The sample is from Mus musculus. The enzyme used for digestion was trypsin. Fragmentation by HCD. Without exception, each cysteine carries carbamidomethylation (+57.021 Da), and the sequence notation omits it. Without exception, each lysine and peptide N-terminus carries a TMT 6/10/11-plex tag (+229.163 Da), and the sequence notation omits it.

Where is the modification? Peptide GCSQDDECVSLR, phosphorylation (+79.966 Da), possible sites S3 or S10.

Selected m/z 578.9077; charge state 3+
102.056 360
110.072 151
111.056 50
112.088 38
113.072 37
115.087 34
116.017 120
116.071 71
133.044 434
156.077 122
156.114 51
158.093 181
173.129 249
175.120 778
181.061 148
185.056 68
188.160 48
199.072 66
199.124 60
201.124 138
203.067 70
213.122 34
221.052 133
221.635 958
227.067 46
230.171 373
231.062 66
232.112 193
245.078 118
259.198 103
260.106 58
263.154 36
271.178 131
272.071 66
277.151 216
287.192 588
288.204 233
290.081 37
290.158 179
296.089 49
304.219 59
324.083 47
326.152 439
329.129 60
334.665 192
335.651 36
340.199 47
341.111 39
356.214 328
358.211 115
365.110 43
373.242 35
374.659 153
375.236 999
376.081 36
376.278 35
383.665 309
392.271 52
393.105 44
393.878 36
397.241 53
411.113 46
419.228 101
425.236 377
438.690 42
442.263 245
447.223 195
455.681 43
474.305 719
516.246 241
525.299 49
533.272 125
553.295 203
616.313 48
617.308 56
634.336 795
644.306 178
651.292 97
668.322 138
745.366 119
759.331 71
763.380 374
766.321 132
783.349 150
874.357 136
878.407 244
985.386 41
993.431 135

y3 at 375.236, y4 at 474.305 and y5 at 634.336: consistent with S3, not with S10. The position is S3, as in GCS(ph)QDDECVSLR.

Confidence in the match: very strong
Fragment matches: 102.056 Imm-E, 112.088 Imm-R-NH3, 133.044 Imm-C(cam), 158.093 y1-NH3, 173.129 int SL-CO, 175.120 y1, 201.124 int SL, 203.067 int DD-CO, 227.067 int DE-H2O, 230.171 intact tag, 231.062 int DD, 232.112 int CV-CO, 245.078 int DE, 259.198 a1, 260.106 int CV, 271.178 y2-NH3, 272.071 int EC-H2O, 287.192 b1, 288.204 y2, 290.081 int EC, 358.211 y3-NH3, 375.236 y3, 419.228 a2, 447.223 b2, 474.305 y4, 516.246 b3-H3PO4, 617.308 y5-NH3, 634.336 y5, 644.306 b4-H3PO4, 745.366 y6-H2O, 759.331 b5-H3PO4, 763.380 y6, 874.357 b6-H3PO4, 878.407 y7, 993.431 y8